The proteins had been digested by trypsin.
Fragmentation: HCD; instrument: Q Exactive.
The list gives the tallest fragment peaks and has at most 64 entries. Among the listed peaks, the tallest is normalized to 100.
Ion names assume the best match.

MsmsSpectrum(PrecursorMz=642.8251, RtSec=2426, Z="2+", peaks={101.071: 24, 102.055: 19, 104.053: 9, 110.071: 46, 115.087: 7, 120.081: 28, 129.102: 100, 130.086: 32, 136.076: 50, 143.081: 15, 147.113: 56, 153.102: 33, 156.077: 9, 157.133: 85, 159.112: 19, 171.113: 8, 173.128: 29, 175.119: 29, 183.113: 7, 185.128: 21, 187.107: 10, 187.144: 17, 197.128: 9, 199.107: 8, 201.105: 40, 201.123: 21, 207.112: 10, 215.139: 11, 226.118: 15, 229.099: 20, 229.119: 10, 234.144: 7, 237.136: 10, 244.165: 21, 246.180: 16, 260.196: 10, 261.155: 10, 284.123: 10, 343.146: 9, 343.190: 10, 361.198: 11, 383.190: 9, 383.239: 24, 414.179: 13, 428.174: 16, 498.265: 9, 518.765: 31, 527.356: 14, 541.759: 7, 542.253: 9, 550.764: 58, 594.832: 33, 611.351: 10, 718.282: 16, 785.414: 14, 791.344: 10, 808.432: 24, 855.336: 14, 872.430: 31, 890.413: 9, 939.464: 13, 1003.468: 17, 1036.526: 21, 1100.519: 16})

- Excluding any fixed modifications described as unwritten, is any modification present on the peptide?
  Yes, the peptide bears oxidation on M6.

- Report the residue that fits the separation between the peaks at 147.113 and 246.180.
  A residue mass of 99.068, that of valine (V), matches the observed gap of 99.067.

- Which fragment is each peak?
  104.05 [imm. M], 110.07 [imm. H], 129.10 [y1-H2O], 130.09 [y1-NH3], 147.11 [y1], 157.13 [a2], 185.13 [b2], 246.18 [y2], 383.24 [y3], 498.27 [y4], 518.77 [y9-CH4SO++], 541.76 [y9-H2O++], 542.25 [y9-NH3++], 550.76 [y9++], 611.35 [y5], 808.43 [y7-CH4SO], 872.43 [y7], 939.46 [y8-CH4SO], 1003.47 [y8], 1036.53 [y9-CH4SO], 1100.52 [y9]

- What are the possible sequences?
  AIPMNM[Oxidation]LDHVK
Match probability: 0.98
Not ruled out: none